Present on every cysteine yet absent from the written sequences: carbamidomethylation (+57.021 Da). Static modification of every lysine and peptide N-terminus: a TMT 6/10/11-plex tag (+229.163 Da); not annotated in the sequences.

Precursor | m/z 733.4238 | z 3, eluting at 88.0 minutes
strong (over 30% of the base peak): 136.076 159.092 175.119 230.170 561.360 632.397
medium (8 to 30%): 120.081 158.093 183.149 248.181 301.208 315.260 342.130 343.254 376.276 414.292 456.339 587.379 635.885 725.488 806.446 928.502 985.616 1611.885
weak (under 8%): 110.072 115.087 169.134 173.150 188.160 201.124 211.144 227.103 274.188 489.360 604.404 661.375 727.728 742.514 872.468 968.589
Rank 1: ILMPEDWVGWPLRK (very likely, 95%)
Modifications: only the fixed ones
Elemental formula: C99[13C]8H166N22[15N]2O23S
Error: +0.4 ppm
Explained intensity: 53%
Bonds covered: 7 of 13
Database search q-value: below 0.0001
Precursor neutral mass: 2197.250 Da
Order not shown by the fragments: P4-D6, W7-V8, G9-W10, P11-R13
Annotated peaks: 376.276 is y_1+, 742.514 is y_4+, 985.616 is y_6+, 635.885 is y_8++, 1611.885 is y_11+, 806.446 is y_11++, 343.254 is b_1+, 456.339 is b_2+, 587.379 is b_3+, 928.502 is b_6+, 725.488 is y_4-NH3+, 968.589 is y_6-NH3+, 315.260 is a_1+, 342.130 is int PED, 159.092 is immonium W, 230.170 is tag ion

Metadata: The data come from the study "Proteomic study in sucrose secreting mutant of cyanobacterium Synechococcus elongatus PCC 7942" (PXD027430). The sample material stems from Synechococcus elongatus PCC 7942 = FACHB-805. Recorded for this sample: strain: PCC 7942. Proteins were subjected to digestion with trypsin. These spectra were measured on Q Exactive HF.